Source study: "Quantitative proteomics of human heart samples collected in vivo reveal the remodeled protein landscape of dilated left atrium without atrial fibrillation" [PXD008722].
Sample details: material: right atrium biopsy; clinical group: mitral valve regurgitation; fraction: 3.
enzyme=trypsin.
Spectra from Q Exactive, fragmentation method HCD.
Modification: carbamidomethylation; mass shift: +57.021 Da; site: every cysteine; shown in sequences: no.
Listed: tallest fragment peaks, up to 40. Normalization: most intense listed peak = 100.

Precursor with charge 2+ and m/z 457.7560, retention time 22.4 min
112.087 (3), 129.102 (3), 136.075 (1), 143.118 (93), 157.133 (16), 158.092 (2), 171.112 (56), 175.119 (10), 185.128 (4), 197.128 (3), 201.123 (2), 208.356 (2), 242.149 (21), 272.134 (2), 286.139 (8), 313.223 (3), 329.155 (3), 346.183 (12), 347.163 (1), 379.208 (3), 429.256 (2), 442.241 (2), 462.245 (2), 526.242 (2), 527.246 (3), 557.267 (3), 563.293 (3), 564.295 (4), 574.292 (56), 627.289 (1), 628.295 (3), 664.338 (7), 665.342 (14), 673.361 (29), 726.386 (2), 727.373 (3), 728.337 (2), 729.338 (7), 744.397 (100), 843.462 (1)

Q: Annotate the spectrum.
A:
m/z 112.087: R-NH3 immonium
m/z 143.118: a2
m/z 158.092: y1-NH3
m/z 171.112: b2
m/z 175.119: y1
m/z 242.149: b3
m/z 272.134: y2-NH3
m/z 286.139: internal-AVD
m/z 329.155: y3-NH3
m/z 346.183: y3
m/z 442.241: y4-NH3
m/z 557.267: y5-NH3
m/z 574.292: y5
m/z 673.361: y6
m/z 726.386: y7-H2O
m/z 727.373: y7-NH3
m/z 744.397: y7
m/z 843.462: y8

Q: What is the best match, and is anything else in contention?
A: AVAVDLGNR, 99%